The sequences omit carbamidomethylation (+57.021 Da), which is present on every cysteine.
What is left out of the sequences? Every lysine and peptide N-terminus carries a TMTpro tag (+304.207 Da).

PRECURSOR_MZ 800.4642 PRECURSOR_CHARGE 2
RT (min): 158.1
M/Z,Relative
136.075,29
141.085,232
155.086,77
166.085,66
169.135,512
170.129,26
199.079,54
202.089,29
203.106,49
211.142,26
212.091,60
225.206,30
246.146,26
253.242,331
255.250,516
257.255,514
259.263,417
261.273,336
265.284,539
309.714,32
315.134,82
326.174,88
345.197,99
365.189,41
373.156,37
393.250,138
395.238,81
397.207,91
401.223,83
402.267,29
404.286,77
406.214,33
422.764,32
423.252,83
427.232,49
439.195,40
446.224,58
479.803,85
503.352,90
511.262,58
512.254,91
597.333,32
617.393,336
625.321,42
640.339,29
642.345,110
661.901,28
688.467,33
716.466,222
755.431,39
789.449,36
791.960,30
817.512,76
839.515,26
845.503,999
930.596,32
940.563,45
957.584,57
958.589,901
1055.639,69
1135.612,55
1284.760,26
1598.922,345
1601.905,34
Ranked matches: {"VVNVELPVEANL": "99%"}
Modifications: only the fixed ones
Chemical formula: C66[13C]7H123N15[15N]2O22
Error: -4.1 ppm
Matched intensity: 36%
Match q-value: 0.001
Neutral mass: 1598.914 Da
Cleavage: one end was not made by the enzyme
Order not fixed by the main ion series: E9-A10, N11-L12
Interpreted peaks: 246.146 y(2)+; 446.224 y(4)+; 642.345 y(6)+; 755.431 y(7)+; 404.286 b(1)+; 503.352 b(2)+; 617.393 b(3)+; 716.466 b(4)+; 845.503 b(5)+; 958.589 b(6)+; 1055.639 b(7)+; 625.321 y(6)-NH3+; 688.467 a(4)+; 817.512 a(5)+; 930.596 a(6)+; 791.960 parent-NH3++; 397.207 PVEA internal

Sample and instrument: Source organism: Cricetulus griseus. Proteins were cut into peptides with trypsin. Instrument of acquisition: timsTOF Pro.